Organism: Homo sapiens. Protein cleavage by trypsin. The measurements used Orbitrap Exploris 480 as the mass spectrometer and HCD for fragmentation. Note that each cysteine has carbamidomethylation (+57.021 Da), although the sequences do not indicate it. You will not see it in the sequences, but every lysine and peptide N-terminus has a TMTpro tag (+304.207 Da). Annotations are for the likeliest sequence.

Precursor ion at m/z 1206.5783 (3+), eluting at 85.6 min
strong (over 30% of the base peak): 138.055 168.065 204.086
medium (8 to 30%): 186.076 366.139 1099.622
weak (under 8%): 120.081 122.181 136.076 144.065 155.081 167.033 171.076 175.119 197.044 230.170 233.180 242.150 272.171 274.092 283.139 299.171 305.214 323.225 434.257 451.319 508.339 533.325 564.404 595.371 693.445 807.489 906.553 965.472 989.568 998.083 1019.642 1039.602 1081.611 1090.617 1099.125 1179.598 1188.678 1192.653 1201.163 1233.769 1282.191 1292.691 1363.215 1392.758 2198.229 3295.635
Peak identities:
451.319	y_1+
564.404	y_2+
693.445	y_3+
807.489	y_4+
906.553	y_5+
1019.642	y_6+
1233.769	y_8+
434.257	b_1+
533.325	b_2+
1188.678	b_8+
138.055	ox HexNAc fragment
144.065	ox HexNAc fragment
168.065	ox HexNAc-2H2O
186.076	ox HexNAc-H2O
204.086	ox HexNAc
366.139	ox HexHexNAc
998.083	Y0++
1099.622	Y1++
1201.163	Y2++
1282.191	Y3++
1363.215	Y4++
2198.229	Y1+
305.214	tag ion
Proposed sequence: EVN[Glycan:HexNAc4Hex5]DTLLVNELK 0.90
Modified residues: an N-glycan of composition HexNAc4Hex5 on N3
Chemical formula: C138[13C]14H255N21[15N]4O73
Calculated monoisotopic mass: 3616.7361 Da
Protein: Periostin (POSTN, Q15063)
Species: Homo sapiens
Residues whose order the peaks leave open: N3-D4, T5-L6